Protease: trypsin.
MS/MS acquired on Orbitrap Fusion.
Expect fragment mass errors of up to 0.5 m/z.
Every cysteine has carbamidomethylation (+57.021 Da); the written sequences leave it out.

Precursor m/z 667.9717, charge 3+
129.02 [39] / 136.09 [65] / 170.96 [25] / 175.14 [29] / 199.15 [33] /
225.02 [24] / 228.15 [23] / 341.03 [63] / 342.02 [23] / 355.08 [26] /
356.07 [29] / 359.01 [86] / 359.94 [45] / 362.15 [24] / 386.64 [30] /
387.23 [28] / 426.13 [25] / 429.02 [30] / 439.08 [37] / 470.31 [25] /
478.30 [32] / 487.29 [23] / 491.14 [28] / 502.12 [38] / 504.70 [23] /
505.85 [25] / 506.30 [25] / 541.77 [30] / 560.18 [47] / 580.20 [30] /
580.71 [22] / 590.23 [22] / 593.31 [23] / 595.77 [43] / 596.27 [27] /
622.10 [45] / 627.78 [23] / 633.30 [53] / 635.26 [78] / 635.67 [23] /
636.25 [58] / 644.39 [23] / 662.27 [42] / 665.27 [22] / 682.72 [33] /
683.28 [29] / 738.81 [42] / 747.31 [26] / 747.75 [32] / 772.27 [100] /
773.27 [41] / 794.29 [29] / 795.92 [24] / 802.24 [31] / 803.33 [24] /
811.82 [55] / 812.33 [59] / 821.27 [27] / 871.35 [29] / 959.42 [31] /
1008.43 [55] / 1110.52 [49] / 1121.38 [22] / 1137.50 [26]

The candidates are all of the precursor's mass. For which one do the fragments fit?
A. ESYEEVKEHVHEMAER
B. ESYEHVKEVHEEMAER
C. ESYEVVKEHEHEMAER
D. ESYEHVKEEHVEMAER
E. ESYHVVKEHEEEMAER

Chosen: A (ESYEEVKEHVHEMAER). Matched ions (b and y): 13 for A, 6 for B, 7 for C, 7 for D and 6 for E.

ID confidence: high
Labelled peaks: 136.09: imm(Y) | 175.14: y1 | 362.15: b3-H2O | 386.64: y6(2+) | 491.14: b4-H2O | 504.70: y8(2+) | 506.30: y4 | 541.77: y13(3+) | 596.27: y14(3+) | 633.30: y10(2+) | 635.26: y5 | 662.27: p-H2O(3+) | 682.72: y11(2+) | 747.75: y12(2+) | 772.27: y6 | 773.27: y6 isotope | 812.33: y13(2+) | 871.35: y7 | 1008.43: y8 | 1137.50: y9